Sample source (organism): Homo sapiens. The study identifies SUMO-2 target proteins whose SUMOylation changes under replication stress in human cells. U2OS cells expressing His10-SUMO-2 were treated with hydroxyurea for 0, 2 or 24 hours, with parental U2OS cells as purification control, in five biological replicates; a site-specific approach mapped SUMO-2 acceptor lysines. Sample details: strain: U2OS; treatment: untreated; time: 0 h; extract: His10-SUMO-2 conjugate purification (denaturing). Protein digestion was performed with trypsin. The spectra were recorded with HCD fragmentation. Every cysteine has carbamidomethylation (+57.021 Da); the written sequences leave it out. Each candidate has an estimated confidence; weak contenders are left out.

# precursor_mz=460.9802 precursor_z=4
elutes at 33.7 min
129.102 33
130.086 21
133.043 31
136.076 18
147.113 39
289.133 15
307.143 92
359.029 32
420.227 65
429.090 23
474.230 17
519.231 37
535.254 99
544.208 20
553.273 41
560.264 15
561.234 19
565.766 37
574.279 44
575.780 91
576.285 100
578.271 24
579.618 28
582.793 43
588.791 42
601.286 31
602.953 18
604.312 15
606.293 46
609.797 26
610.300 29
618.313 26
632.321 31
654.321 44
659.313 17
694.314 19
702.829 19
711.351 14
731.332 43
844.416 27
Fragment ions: 147.113 is y1, 307.143 is y2, 420.227 is y3, 535.254 is y4, 606.293 is y5, 575.780 is y10++, 632.321 is y11++, 576.285 is y15+++, 578.271 is b5, 582.793 is b10++, 618.313 is b11++, 711.351 is b13++, 129.102 is y1-H2O, 130.086 is y1-NH3, 289.133 is y2-H2O, 659.313 is y6-H2O, 560.264 is b5-H2O, 561.234 is b5-NH3, 574.279 is b10-NH3++, 609.797 is b11-NH3++, 702.829 is b13-NH3++, 474.230 is internal SRTE, 133.043 is C(cam) immonium, 136.076 is Y immonium, 610.300 is b11-NH3++ iso1
Peptide: NGRYSISRTEAADLCK, very high, 99%
Modifications: only the fixed ones | Elemental formula: C75H125N25O27S | Precursor mass error: +1.1 ppm | Matched intensity: 68% | Taxon: Homo sapiens